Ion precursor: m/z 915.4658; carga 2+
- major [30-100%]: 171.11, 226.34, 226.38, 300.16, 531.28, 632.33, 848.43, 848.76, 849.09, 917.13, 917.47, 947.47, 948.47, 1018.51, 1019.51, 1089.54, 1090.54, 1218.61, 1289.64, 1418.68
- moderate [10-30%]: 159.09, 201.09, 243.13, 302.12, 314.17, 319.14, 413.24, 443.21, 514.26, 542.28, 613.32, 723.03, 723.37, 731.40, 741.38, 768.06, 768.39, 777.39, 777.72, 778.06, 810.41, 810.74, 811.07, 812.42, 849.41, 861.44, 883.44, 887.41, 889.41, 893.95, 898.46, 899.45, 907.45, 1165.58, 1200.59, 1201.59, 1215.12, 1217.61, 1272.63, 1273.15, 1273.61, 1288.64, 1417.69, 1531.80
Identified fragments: {"b2": 171.11, "b3": 300.16, "AEL internal": 314.17, "b4": 413.24, "AELE internal": 443.21, "y5": 531.28, "b5": 542.28, "b6": 613.32, "y6": 632.33, "b7-H2O": 723.37, "y7": 731.40, "b7": 741.38, "b8": 812.42, "y9": 947.47, "y9 isotope": 948.47, "y10": 1018.51, "y11": 1089.54, "y12-NH3": 1200.59, "y12": 1217.61, "y13": 1288.64, "y14": 1417.69}
Ranking:
  VAELEAQAASEVTPTGEK (0.90)
Modifications: none
Formula: C77H128N20O31
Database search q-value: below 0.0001
Source protein: Homer protein homolog 3 (HOMER3, Q9NSC5)
Location: 231-248
Protein's organism: Homo sapiens
Stretches of unproven order: V1-A2, S10-E11, P14-K18

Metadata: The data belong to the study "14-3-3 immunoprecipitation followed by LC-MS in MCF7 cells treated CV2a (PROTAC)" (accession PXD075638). The sample comes from Homo sapiens. Conditions of this sample: strain: MCF7; material: cells; extract: pan-14-3-3 immunoprecipitation. Enzymatic digestion was performed using trypsin. Precursors were fragmented using HCD; instrument: Orbitrap Exploris 480.